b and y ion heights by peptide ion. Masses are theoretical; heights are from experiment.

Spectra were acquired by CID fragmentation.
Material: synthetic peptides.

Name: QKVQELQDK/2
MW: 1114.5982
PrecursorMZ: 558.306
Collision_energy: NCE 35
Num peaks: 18
242.648 80 b4(2+)
252.145 20 y4(2+)
257.161 120 b2
262.140 879 y2
356.229 559 b3
363.711 10 b6(2+)
380.695 30 y6(2+)
390.198 989 y3
430.230 30 y7(2+)
484.288 320 b4
485.254 70 b8(2+)
494.277 50 y8(2+)
503.282 999 y4
613.330 260 b5
726.414 330 b6
854.473 599 b7
969.500 509 b8
987.547 40 y8

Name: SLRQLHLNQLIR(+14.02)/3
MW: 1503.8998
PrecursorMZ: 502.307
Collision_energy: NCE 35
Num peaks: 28
189.135 180 y1
201.123 130 b2
243.145 60 b4(2+)
272.184 10 y4(2+)
302.219 320 y2
329.206 20 y5(2+)
357.224 60 b3
368.217 999 b6(2+)
385.748 110 y6(2+)
415.303 300 y3
424.759 589 b7(2+)
454.277 200 y7(2+)
481.780 440 b8(2+)
485.283 290 b4
510.819 20 y8(2+)
543.361 360 y4
545.809 210 b9(2+)
574.849 40 y9(2+)
598.367 280 b5
602.352 330 b10(2+)
652.899 210 y10(2+)
657.404 909 y5
658.893 280 b11(2+)
709.441 10 y11(2+)
735.426 380 b6
770.488 430 y6
848.510 40 b7
907.547 20 y7

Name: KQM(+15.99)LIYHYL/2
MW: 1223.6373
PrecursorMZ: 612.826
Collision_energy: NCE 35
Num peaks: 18
257.161 10 b2
259.144 10 b4(2+)
295.165 190 y2
404.196 10 b3
432.224 160 y3
465.747 999 b7(2+)
484.749 20 y7(2+)
517.280 40 b4
547.279 979 b8(2+)
548.778 90 y8(2+)
595.287 350 y4
630.364 170 b5
708.372 70 y5
793.428 310 b6
821.456 40 y6
930.487 330 b7
968.491 70 y7
1096.550 90 y8